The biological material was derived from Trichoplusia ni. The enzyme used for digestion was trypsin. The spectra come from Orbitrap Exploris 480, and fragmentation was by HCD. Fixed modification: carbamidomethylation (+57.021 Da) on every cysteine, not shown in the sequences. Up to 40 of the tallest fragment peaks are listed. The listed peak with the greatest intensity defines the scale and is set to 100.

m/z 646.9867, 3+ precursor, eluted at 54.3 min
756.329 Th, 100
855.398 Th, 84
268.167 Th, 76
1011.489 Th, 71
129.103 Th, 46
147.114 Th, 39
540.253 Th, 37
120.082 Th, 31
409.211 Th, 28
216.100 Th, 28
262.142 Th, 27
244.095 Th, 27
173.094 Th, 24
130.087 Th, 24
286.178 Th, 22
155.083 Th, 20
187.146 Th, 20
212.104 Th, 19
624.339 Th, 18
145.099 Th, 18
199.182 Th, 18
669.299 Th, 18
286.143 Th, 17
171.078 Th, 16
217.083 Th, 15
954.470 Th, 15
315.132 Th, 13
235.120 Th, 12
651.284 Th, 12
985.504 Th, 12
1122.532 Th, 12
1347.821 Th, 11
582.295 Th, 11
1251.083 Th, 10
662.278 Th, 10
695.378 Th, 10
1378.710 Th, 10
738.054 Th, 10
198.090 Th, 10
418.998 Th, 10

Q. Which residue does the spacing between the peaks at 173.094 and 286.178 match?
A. The gap amounts to 113.084; the matching residue is leucine or isoleucine (L/I) at residue mass 113.084.

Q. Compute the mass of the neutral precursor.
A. Using (m/z − 1.00728) × 3, the mass is 1937.938 Da.

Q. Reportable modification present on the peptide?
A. No modification to report.

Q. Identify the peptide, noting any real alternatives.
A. ATIIGDAASQGVVSEMFDK
Probability: 99%
Alternatives: none

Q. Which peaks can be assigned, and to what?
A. [(147.114, "y1"), (262.142, "y2"), (409.211, "y3"), (540.253, "y4"), (669.299, "y5"), (756.329, "y6"), (855.398, "y7"), (954.470, "y8"), (1011.489, "y9"), (173.094, "b2"), (286.178, "b3"), (985.504, "b11"), (129.103, "y1-H2O"), (130.087, "y1-NH3"), (651.284, "y5-H2O"), (1122.532, "y10-NH3"), (155.083, "b2-H2O"), (268.167, "b3-H2O"), (624.339, "b7-H2O"), (695.378, "b8-H2O"), (145.099, "a2"), (198.090, "internal SQ-H2O"), (216.100, "internal SQ"), (217.083, "internal SE"), (244.095, "internal GDA"), (286.143, "internal IGD"), (315.132, "internal GDAA"), (120.082, "F immonium")]

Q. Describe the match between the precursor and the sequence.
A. m/z (calc) = 646.9874; error = -1.1 ppm.

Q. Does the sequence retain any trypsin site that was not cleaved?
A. Count: 0.